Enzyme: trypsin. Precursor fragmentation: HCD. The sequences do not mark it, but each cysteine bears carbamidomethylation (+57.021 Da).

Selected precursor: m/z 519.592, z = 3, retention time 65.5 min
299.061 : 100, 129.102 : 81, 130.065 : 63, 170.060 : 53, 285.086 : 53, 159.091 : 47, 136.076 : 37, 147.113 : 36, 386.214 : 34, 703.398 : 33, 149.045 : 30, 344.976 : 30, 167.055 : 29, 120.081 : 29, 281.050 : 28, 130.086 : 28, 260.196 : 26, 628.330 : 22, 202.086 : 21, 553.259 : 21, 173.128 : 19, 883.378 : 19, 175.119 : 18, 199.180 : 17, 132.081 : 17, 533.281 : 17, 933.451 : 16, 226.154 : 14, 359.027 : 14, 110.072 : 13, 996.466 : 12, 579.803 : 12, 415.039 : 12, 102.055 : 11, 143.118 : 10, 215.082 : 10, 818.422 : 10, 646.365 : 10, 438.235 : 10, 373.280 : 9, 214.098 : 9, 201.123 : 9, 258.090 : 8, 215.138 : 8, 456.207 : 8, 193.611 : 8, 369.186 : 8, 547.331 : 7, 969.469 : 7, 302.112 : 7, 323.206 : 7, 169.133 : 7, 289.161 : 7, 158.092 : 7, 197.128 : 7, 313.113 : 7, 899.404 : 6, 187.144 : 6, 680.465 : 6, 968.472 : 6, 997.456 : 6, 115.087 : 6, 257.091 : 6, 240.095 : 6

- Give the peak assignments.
  102.055 (immonium E), 129.102 (y1-H2O), 130.086 (y1-NH3), 147.113 (y1), 159.091 (immonium W), 187.144 (y3^2+), 260.196 (y2), 302.112 (b2), 323.206 (int(PPK)), 373.280 (y3), 438.235 (int(DPPK)), 456.207 (int(PKDN(deam))), 553.259 (int(PPKDN(deam))), 579.803 (y11^2+), 628.330 (y12^2+), 703.398 (y7), 818.422 (y8), 933.451 (y9)

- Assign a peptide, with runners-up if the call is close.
  WDPPKDN(deam)GGSEILK (99%)

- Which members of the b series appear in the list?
  b2.

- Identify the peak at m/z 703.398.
  m/z: 703.398 | Ion: y7 | Description: the last 7 residues (GGSEILK), charge 1+